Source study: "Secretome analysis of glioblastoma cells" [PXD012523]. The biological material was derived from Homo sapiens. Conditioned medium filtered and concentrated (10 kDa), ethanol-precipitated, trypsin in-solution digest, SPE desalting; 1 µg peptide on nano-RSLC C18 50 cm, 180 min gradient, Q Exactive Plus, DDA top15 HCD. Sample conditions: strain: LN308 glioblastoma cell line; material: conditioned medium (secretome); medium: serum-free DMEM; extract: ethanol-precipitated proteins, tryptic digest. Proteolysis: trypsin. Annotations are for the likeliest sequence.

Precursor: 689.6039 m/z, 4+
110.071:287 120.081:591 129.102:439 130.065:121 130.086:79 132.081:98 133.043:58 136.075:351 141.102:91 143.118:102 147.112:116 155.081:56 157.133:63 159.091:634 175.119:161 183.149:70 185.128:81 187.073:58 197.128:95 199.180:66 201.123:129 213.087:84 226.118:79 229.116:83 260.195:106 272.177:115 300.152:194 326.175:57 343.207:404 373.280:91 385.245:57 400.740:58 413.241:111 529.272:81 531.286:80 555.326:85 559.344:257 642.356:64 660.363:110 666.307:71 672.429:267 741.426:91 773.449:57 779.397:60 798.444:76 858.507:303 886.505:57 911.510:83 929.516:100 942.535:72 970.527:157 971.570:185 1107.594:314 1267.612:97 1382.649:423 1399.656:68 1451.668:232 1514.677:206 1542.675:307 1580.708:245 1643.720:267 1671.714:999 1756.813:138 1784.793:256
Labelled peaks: 147.112 is y1 +K, 260.195 is y2 +L, 373.280 is y3 +L, 559.344 is y5 +AD, 672.429 is y6 +L, 858.507 is y7 +W, 555.326 is b4, 642.356 is b5 +S, 970.527 is b8 +NTL, 1107.594 is b9 +H, 1267.612 is b10 +C[Carbamidomethyl], 1382.649 is b11 +D, 1542.675 is b12 +C[Carbamidomethyl], 1671.714 is b13 +E, 1784.793 is b14 +I, 129.102 is y1-H2O, 130.086 is y1-NH3, 143.118 is a1, 942.535 is a8, 1514.677 is a12, 1643.720 is a13, 1756.813 is a14, 157.133 is LA-CO internal, 185.128 is LA internal, 187.073 is AD internal, 201.123 is LD-CO internal, 229.116 is LD internal, 413.241 is LADL internal, 110.071 is H immonium, 133.043 is C(cam) immonium, 159.091 is W immonium
Assignment: [Carbamidomethyl]-LRLDSNTLHC[Carbamidomethyl]DC[Carbamidomethyl]EILWLADLLK (0.70)